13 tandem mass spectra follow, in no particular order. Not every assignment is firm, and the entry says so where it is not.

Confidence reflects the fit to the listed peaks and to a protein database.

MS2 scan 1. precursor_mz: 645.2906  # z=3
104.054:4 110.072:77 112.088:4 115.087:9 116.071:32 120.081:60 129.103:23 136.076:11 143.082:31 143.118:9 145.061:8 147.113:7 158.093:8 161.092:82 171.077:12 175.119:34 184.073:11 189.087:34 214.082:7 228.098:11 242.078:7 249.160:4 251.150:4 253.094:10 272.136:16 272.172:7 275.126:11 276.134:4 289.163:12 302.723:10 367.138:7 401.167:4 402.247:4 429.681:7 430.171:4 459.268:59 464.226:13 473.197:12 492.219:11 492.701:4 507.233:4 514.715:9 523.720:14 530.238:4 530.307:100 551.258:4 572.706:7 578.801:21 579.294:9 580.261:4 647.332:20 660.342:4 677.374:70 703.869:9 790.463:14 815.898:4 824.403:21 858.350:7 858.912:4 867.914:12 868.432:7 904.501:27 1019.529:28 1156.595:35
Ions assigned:
m/z 175.119: y1 +R
m/z 289.163: y2 +N
m/z 402.247: y3 +I
m/z 459.268: y4 +G
m/z 530.307: y5 +A
m/z 677.374: y6 +F
m/z 790.463: y7 +L
m/z 904.501: y8 +N
m/z 1019.529: y9 +D
m/z 1156.595: y10 +H
m/z 578.801: y10^2+
m/z 647.332: y11^2+ +H
m/z 703.869: y12^2+ +I
m/z 189.087: b2 +TS
m/z 572.706: b10^2+
m/z 158.093: y1-NH3
m/z 272.136: y2-NH3
m/z 660.342: y6-NH3
m/z 824.403: y15-H3PO4^2+
m/z 867.914: y16-H3PO4^2+
m/z 171.077: b2-H2O
m/z 228.098: b3-H2O
m/z 523.720: b10-H3PO4^2+
m/z 580.261: b11-H3PO4^2+
m/z 161.092: a2
m/z 145.061: int SG
m/z 251.150: int IH
m/z 253.094: int HD
m/z 275.126: int HH
m/z 276.134: int FAG
m/z 367.138: int HDN
m/z 110.072: imm. H
m/z 112.088: imm. R-NH3
m/z 120.081: imm. F
Likeliest peptide: TSGS[+79.9663]DIHHDNLFAGINR
Probability: 0.95
PTMs: phosphorylation on S4 | Molecular formula: C78H121N26O30P

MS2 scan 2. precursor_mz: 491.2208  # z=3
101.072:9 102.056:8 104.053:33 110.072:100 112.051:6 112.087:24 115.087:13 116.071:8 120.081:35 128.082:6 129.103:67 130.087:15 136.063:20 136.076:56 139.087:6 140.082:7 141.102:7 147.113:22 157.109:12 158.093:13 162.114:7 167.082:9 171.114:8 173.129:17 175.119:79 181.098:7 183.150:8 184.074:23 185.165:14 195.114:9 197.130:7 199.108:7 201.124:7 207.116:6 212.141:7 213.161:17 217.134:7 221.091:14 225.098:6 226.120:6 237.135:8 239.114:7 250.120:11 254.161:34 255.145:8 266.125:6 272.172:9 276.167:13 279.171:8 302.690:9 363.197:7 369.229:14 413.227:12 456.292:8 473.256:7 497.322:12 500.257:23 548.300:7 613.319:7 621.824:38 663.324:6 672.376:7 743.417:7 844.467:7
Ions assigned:
m/z 175.119: y1 +R
m/z 276.167: y2 +T
m/z 413.227: y3 +H
m/z 207.116: y3^2+
m/z 500.257: y4 +S
m/z 663.324: y5 +Y
m/z 157.109: y1-H2O
m/z 158.093: y1-NH3
m/z 621.824: y11-H3PO4^2+
m/z 104.053: imm. M
m/z 110.072: imm. H
m/z 112.087: imm. R-NH3
m/z 136.076: imm. Y
Likeliest peptide: MPRLS[+79.9663]GSYSHTR
Probability: 0.55
Close rivals: MPRLSGS[+79.9663]YSHTR, 0.40

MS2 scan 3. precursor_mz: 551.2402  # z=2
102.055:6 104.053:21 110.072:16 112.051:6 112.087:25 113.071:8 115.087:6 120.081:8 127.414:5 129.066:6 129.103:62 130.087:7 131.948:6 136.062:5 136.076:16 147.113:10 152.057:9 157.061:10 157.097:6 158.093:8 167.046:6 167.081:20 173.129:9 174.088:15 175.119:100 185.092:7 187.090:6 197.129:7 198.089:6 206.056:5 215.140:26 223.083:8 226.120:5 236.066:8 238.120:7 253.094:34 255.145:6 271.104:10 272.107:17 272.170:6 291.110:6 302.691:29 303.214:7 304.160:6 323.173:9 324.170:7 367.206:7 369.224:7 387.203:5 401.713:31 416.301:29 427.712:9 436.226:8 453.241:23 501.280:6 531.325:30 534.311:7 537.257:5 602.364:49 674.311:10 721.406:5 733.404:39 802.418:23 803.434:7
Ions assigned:
m/z 175.119: y1 +R
m/z 303.214: y2 +K
m/z 416.301: y3 +L
m/z 531.325: y4 +D
m/z 602.364: y5 +A
m/z 733.404: y6 +M
m/z 367.206: y6^2+
m/z 158.093: y1-NH3
m/z 802.418: y7-H3PO4
m/z 401.713: y7-H3PO4^2+
m/z 271.104: b3-H3PO4
m/z 174.088: a2
m/z 104.053: imm. M
m/z 112.087: imm. R-NH3
Likeliest peptide: NSS[+79.9663]MADLKR
Probability: 0.95
Close rivals: NS[+79.9663]SMADLKR, 0.05
PTMs: phosphorylation on S3 | Molecular formula: C40H73N14O18PS

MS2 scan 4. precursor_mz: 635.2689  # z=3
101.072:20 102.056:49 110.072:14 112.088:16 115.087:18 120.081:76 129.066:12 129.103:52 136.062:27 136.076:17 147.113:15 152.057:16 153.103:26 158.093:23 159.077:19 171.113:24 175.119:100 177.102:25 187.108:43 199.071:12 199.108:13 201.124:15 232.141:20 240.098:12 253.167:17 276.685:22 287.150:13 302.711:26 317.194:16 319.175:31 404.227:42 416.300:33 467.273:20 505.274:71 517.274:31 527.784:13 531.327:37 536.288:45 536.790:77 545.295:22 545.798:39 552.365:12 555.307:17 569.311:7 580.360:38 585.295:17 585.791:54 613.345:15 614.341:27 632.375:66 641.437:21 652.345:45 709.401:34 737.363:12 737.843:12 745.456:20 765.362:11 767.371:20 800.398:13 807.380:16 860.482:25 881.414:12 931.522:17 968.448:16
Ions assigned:
m/z 175.119: y1 +R
m/z 416.300: y3 +IK
m/z 531.327: y4 +D
m/z 632.375: y5 +T
m/z 745.456: y6 +L
m/z 860.482: y7 +D
m/z 931.522: y8 +A
m/z 199.108: b2 +TP
m/z 158.093: y1-NH3
m/z 171.113: a2
m/z 102.056: imm. E
m/z 112.088: imm. R-NH3
Likeliest peptide: TPM[+15.9949]DS[+79.9663]DTEADLTDIKR
Probability: 0.65
Close rivals: TPM[+15.9949]DSDT[+79.9663]EADLTDIKR, 0.25; T[+79.9663]PM[+15.9949]DSDTEADLTDIKR, 0.05

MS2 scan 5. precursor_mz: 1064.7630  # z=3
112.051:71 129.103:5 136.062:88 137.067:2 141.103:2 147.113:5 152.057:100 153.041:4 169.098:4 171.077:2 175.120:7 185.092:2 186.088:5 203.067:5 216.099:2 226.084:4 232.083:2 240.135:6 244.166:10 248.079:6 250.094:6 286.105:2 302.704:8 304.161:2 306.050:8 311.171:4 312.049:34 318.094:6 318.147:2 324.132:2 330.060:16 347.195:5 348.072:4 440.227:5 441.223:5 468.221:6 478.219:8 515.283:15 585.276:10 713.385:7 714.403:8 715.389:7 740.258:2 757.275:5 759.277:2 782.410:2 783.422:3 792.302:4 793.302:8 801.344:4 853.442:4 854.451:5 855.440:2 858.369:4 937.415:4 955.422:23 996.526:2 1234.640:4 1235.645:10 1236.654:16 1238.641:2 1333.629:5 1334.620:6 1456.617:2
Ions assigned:
m/z 175.120: y1 +R
m/z 304.161: y2 +E
m/z 441.223: y3 +H
m/z 585.276: y5 +GS
m/z 801.344: y7 +SE
m/z 858.369: y8 +G
m/z 955.422: y9 +P
m/z 478.219: y9^2+
m/z 1456.617: y15
m/z 186.088: b3 +AGG
m/z 937.415: y9-H2O
m/z 468.221: b7-H3PO4
Likeliest peptide: AGGGGS[+79.9663]VSGSGVGGPGSAAGGGDGGGSNEPGSEGSHER
Probability: 0.30
Close rivals: AGGGGSVSGSGVGGPGS[+79.9663]AAGGGDGGGSNEPGSEGSHER, 0.20; AGGGGSVS[+79.9663]GSGVGGPGSAAGGGDGGGSNEPGSEGSHER, 0.15; AGGGGSVSGS[+79.9663]GVGGPGSAAGGGDGGGSNEPGSEGSHER, 0.15; something else, 0.20

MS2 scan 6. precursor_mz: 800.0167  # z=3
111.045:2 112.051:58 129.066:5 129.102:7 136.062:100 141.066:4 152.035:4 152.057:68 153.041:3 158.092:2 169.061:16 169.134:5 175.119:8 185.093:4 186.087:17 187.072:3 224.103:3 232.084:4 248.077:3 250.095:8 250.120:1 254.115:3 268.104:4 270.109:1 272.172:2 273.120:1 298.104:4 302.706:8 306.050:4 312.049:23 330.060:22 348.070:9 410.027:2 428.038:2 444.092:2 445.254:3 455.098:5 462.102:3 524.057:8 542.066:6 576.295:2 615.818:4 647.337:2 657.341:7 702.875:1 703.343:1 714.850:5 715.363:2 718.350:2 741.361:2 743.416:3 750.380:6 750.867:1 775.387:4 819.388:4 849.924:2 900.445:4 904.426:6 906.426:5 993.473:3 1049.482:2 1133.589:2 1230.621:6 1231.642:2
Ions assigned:
m/z 175.119: y1 +R
m/z 445.254: y4 +AAQ
m/z 576.295: y5 +M
m/z 647.337: y6 +A
m/z 775.387: y7 +Q
m/z 904.426: y8 +E
m/z 1133.589: y10 +TK
m/z 1230.621: y11 +P
m/z 615.818: y11^2+
m/z 186.087: b2 +GQ
m/z 657.341: y12-H3PO4^2+
m/z 714.850: y13-H3PO4^2+
m/z 849.924: y16-H3PO4^2+
m/z 900.445: y17-H3PO4^2+
m/z 993.473: y19-H3PO4^2+
m/z 169.061: b2-NH3
m/z 298.104: b3-NH3
m/z 158.092: a2
Likeliest peptide: GQEGETGNVDT[+79.9663]PTKEQAMAAQR
Probability: 0.99
PTMs: phosphorylation on T11 | Molecular formula: C92H153N30O41PS

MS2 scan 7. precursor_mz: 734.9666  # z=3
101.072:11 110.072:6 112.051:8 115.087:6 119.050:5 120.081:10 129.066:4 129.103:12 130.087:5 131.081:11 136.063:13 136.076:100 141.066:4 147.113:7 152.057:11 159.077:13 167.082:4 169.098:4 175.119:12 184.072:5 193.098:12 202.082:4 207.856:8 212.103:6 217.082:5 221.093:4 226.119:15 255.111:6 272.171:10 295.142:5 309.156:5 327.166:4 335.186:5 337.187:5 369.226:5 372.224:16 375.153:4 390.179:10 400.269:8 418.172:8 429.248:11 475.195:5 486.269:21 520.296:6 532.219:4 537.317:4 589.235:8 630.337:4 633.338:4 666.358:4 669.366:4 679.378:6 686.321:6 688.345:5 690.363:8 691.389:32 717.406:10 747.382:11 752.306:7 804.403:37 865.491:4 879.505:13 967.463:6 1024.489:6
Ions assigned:
m/z 147.113: y1 +K
m/z 372.224: y3 +PQ
m/z 429.248: y4 +G
m/z 486.269: y5 +G
m/z 633.338: y6 +F
m/z 690.363: y7 +G
m/z 747.382: y8 +G
m/z 804.403: y9 +G
m/z 967.463: y10 +Y
m/z 1024.489: y11 +G
m/z 129.103: y1-H2O
m/z 130.087: y1-NH3
m/z 255.111: b4-H3PO4
m/z 418.172: b5-H3PO4
m/z 475.195: b6-H3PO4
m/z 532.219: b7-H3PO4
m/z 589.235: b8-H3PO4
m/z 752.306: b9-H3PO4
m/z 129.066: int GA
m/z 184.072: int NS-H2O
m/z 193.098: int YG-CO
m/z 202.082: int NS
m/z 212.103: int GGP
m/z 221.093: int YG
m/z 226.119: int PQ
m/z 101.072: imm. Q
m/z 120.081: imm. F
m/z 136.076: imm. Y
Likeliest peptide: GGAS[+79.9663]YGGGYQNSGYGGGFGGPQK
Probability: 0.90
Close rivals: GGASYGGGYQNS[+79.9663]GYGGGFGGPQK, 0.05
PTMs: phosphorylation on S4 | Molecular formula: C92H128N27O35P

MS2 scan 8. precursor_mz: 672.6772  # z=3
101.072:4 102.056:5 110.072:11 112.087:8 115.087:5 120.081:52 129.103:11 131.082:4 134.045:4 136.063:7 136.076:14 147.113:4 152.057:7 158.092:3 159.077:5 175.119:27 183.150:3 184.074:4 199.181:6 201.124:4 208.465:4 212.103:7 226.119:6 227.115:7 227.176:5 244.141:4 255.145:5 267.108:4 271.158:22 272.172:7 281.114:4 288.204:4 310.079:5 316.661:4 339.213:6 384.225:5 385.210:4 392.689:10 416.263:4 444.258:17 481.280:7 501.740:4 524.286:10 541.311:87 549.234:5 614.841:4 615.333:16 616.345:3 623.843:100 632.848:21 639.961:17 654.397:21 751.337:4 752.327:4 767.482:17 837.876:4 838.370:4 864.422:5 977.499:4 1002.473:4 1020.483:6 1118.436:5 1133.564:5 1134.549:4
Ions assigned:
m/z 175.119: y1 +R
m/z 444.258: y4 +PTA
m/z 541.311: y5 +P
m/z 271.158: y5^2+
m/z 654.397: y6 +I
m/z 767.482: y7 +I
m/z 310.079: b3 +S[+79.9663]AA
m/z 158.092: y1-NH3
m/z 524.286: y5-NH3
m/z 212.103: b3-H3PO4
m/z 751.337: b8-H3PO4
m/z 864.422: b9-H3PO4
m/z 1118.436: b11-H2O
m/z 110.072: imm. H
m/z 112.087: imm. R-NH3
Likeliest peptide: S[+79.9663]AAISSHDLSSIIIPPTAR
Probability: 0.35
Close rivals: SAAIS[+79.9663]SHDLSSIIIPPTAR, 0.25; SAAISS[+79.9663]HDLSSIIIPPTAR, 0.15; SAAISSHDLS[+79.9663]SIIIPPTAR, 0.10

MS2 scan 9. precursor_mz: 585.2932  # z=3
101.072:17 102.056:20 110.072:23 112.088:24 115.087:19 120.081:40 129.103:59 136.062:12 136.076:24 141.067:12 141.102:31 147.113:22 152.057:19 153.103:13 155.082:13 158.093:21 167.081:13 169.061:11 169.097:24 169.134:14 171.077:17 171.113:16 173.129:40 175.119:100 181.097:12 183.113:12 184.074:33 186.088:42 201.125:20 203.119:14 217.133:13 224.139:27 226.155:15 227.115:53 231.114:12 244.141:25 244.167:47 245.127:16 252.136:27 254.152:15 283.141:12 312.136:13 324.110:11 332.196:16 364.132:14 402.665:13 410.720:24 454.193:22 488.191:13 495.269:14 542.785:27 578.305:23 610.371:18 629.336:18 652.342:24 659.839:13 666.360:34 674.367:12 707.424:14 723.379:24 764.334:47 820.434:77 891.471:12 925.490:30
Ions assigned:
m/z 175.119: y1 +R
m/z 652.342: y5
m/z 723.379: y6 +A
m/z 820.434: y7 +P
m/z 410.720: y7^2+
m/z 891.471: y8 +A
m/z 244.141: b2 +RS
m/z 764.334: b6
m/z 158.093: y1-NH3
m/z 227.115: b2-NH3
m/z 666.360: b6-H3PO4
m/z 283.141: int PAN
m/z 102.056: imm. E
m/z 112.088: imm. R-NH3
m/z 136.076: imm. Y
Likeliest peptide: RSPT[+79.9663]LEVAPANYSLR
Probability: 0.50
Close rivals: RS[+79.9663]PTLEVAPANYSLR, 0.50

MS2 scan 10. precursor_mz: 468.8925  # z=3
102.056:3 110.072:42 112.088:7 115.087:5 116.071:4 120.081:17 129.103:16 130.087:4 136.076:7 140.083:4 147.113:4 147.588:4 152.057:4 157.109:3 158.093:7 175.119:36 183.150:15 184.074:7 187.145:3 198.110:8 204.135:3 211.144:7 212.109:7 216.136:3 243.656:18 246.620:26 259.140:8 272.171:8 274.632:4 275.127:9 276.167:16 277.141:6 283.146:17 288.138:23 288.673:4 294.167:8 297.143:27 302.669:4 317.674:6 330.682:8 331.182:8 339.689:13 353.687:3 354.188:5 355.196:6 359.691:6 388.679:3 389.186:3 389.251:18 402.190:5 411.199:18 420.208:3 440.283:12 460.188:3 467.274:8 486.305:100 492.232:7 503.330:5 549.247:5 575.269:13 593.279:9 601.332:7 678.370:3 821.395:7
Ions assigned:
m/z 175.119: y1 +R
m/z 276.167: y2 +T
m/z 389.251: y3 +L
m/z 486.305: y4 +P
m/z 243.656: y4^2+
m/z 601.332: y5 +D
m/z 294.167: b2 +HR
m/z 147.588: b2^2+
m/z 212.109: b3^2+ +E
m/z 460.188: b7^2+
m/z 157.109: y1-H2O
m/z 158.093: y1-NH3
m/z 259.140: y2-NH3
m/z 277.141: b2-NH3
m/z 492.232: b4-H3PO4
m/z 246.620: b4-H3PO4^2+
m/z 593.279: b5-H3PO4
m/z 297.143: b5-H3PO4^2+
m/z 353.687: b6-H3PO4^2+
m/z 821.395: b7-H3PO4
m/z 411.199: b7-H3PO4^2+
m/z 183.150: int PL-CO
m/z 211.144: int PL
m/z 102.056: imm. E
m/z 110.072: imm. H
m/z 112.088: imm. R-NH3
Likeliest peptide: HRES[+79.9663]TLDPLTR
Probability: 0.90
Close rivals: HREST[+79.9663]LDPLTR, 0.10
PTMs: phosphorylation on S4 | Molecular formula: C55H94N19O22P

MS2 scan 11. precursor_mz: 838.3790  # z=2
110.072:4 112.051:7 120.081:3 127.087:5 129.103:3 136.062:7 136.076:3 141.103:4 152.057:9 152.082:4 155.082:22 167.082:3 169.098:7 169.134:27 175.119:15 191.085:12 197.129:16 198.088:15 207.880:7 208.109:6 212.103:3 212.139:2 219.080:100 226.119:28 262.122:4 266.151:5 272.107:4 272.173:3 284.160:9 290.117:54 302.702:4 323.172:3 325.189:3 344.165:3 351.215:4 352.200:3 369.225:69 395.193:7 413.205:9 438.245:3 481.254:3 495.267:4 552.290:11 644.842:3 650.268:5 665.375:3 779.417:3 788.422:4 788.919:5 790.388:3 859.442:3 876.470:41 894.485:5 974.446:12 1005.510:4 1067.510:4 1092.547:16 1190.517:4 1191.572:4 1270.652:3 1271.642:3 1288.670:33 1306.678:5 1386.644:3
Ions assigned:
m/z 175.119: y1 +R
m/z 272.173: y2 +P
m/z 369.225: y3 +P
m/z 650.268: y6 +GGS[+79.9663]
m/z 974.446: y9 +PNL
m/z 1190.517: y11 +SE
m/z 1386.644: y13 +PV
m/z 219.080: b2 +M[+15.9949]A
m/z 290.117: b3 +A
m/z 351.215: y3-H2O
m/z 352.200: y3-NH3
m/z 438.245: y4-H3PO4
m/z 495.267: y5-H3PO4
m/z 552.290: y6-H3PO4
m/z 665.375: y7-H3PO4
m/z 779.417: y8-H3PO4
m/z 876.470: y9-H3PO4
m/z 1005.510: y10-H3PO4
m/z 1092.547: y11-H3PO4
m/z 1288.670: y13-H3PO4
m/z 644.842: y13-H3PO4^2+
m/z 155.082: b2-CH4SO
m/z 226.119: b3-CH4SO
m/z 272.107: b3-H2O
m/z 323.172: b4-CH4SO
m/z 191.085: a2
m/z 262.122: a3
m/z 141.103: int AP-CO
m/z 169.098: int AP
m/z 169.134: int PV-CO
m/z 197.129: int PV
m/z 212.103: int PN
m/z 266.151: int PVS-H2O
m/z 284.160: int PVS
m/z 325.189: int PNL
m/z 413.205: int PVSE
Likeliest peptide: M[+15.9949]AAPVSEPNLGGS[+79.9663]PPR
Probability: 0.99
PTMs: oxidation on M1 and phosphorylation on S13 | Molecular formula: C67H111N20O26PS

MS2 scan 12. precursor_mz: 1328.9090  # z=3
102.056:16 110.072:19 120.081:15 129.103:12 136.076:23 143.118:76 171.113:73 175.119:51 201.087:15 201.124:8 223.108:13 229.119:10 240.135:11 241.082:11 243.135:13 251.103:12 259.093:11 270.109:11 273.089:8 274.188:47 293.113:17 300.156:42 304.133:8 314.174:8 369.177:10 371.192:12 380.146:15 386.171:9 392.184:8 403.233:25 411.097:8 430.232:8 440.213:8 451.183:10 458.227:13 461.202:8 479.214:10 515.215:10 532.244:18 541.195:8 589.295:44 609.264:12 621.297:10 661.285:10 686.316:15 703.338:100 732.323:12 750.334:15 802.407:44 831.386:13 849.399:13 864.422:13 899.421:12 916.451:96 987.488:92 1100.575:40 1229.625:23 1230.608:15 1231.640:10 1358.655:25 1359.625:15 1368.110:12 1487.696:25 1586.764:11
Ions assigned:
m/z 175.119: y1 +R
m/z 274.188: y2 +V
m/z 403.233: y3 +E
m/z 589.295: y5 +GE
m/z 703.338: y6 +N
m/z 802.407: y7 +V
m/z 916.451: y8 +N
m/z 987.488: y9 +A
m/z 1100.575: y10 +L
m/z 1229.625: y11 +E
m/z 1358.655: y12 +E
m/z 1487.696: y13 +E
m/z 1586.764: y14 +V
m/z 171.113: b2 +GL
m/z 300.156: b3 +E
m/z 371.192: b4 +A
m/z 458.227: b5 +S
m/z 621.297: b6 +Y
m/z 750.334: b7 +E
m/z 849.399: b8 +V
m/z 686.316: y6-NH3
m/z 899.421: y8-NH3
m/z 440.213: b5-H2O
m/z 732.323: b7-H2O
m/z 831.386: b8-H2O
m/z 143.118: a2
m/z 430.232: a5
m/z 201.087: int EA
m/z 201.124: int EV-CO
m/z 223.108: int SY-CO
m/z 229.119: int EV
m/z 241.082: int EE-H2O
m/z 243.135: int LE
m/z 251.103: int SY
m/z 259.093: int EE
m/z 270.109: int GDP
m/z 293.113: int YE
m/z 314.174: int LEA
m/z 380.146: int SYE
m/z 392.184: int YEV
m/z 451.183: int EASY
m/z 479.214: int SYEV
m/z 102.056: imm. E
m/z 110.072: imm. H
m/z 136.076: imm. Y
Likeliest peptide: GLEASYEVLGDPS[+79.9663]HSEATSGSEDVEEELANVNGEEVR
Probability: 0.35
Close rivals: GLEASYEVLGDPSHS[+79.9663]EATSGSEDVEEELANVNGEEVR, 0.20; GLEASYEVLGDPSHSEATS[+79.9663]GSEDVEEELANVNGEEVR, 0.15; GLEASYEVLGDPSHSEATSGS[+79.9663]EDVEEELANVNGEEVR, 0.15; something else, 0.15

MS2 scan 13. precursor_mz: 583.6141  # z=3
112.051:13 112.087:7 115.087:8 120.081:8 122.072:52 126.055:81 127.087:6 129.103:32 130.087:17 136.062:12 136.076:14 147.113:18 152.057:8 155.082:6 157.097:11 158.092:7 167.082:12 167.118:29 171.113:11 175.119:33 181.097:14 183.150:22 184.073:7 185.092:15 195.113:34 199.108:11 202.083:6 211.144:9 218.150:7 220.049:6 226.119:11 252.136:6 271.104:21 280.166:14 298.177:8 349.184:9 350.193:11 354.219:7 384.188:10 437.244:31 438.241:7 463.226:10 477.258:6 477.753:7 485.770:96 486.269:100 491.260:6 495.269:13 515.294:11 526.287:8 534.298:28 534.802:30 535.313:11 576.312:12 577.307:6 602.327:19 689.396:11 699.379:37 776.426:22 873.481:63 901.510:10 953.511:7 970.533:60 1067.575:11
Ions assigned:
m/z 175.119: y1 +R
m/z 515.294: y5
m/z 602.327: y6 +S
m/z 699.379: y7 +P
m/z 350.193: y7^2+
m/z 202.083: b2 +SN
m/z 158.092: y1-NH3
m/z 477.753: y10-H3PO4^2+
m/z 184.073: b2-H2O
m/z 271.104: b3-H2O
m/z 384.188: b4-H2O
m/z 112.087: imm. R-NH3
Likeliest peptide: SNSLPTPTAT[+79.9663]PSGSPVR
Probability: 0.45
Close rivals: SNSLPTPT[+79.9663]ATPSGSPVR, 0.30; SNS[+79.9663]LPTPTATPSGSPVR, 0.05; SNSLPT[+79.9663]PTATPSGSPVR, 0.05

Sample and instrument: Sampled organism(s): Neurospora crassa. Digestion protease: trypsin. Instrument: Q Exactive.